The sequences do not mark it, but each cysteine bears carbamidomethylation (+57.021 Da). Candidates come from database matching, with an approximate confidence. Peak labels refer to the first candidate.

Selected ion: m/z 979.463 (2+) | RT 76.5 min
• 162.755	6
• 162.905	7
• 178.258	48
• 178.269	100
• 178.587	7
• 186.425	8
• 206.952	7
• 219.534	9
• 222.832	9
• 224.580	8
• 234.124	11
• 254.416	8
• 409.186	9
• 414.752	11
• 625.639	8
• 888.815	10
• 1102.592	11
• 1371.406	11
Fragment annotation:
a2 234.124
b3 409.186
y10 1102.592
Assignment: NFFCDATLDVDGETLIK - 0.60
Neutral mass: 1956.911 Da

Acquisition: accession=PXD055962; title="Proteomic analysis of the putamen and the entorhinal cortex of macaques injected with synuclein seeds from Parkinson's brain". Sample conditions: organism: Papio (baboon). Protease used: trypsin. Acquired on Orbitrap Fusion Lumos with HCD.